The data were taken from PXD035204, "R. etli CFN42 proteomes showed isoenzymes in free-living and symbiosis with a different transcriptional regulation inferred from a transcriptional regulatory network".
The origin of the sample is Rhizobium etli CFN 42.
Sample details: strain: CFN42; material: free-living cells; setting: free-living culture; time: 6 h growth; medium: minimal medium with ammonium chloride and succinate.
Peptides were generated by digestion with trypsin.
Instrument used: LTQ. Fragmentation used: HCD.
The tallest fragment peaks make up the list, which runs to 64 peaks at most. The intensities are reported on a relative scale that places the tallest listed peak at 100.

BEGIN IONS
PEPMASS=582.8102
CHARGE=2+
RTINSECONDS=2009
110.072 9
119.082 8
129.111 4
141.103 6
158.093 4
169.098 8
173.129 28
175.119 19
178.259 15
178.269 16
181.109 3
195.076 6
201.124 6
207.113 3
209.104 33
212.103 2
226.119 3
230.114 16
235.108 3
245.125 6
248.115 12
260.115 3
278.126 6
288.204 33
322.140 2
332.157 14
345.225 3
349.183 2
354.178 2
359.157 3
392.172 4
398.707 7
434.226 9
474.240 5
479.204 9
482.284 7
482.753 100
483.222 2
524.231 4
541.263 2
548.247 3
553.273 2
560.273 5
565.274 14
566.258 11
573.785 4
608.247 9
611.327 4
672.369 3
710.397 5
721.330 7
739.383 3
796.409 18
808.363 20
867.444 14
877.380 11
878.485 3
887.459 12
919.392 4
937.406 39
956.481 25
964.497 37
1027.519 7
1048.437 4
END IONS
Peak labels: 175.119 y1, 345.225 y3, 482.284 y4, 611.327 y5, 739.383 y6, 796.409 y7, 398.707 y7 2+, 867.444 y8, 434.226 y8 2+, 964.497 y9, 482.753 y9 2+, 201.124 b2, 158.093 y1-NH3, 474.240 y9-NH3 2+, 173.129 a2, 226.119 int(PAG), 354.178 int(PAGQ), 483.222 int(PAGQE), 110.072 imm H
First choice: SLPAGQEHAVR
Estimated confidence: high, 99%
Next best: none in contention
Chemical formula: C49H81N17O16
Calculated monoisotopic mass: 1163.6047 Da
Error: +1.0 ppm
Share of listed intensity explained: 41%
Bond coverage: 8 of 10
Taxon: Rhizobium etli
Measured neutral mass: 1163.606 Da
Order taken from the database: S1-L2, A9-V10
Another precursor seems to contribute: TQESLESGC(+57.02)R (2+), giving 230.114 b2, 359.157 b3, 392.172 y3, 479.204 y4, 608.247 y5, 721.330 y6, 808.363 y7, 937.406 y8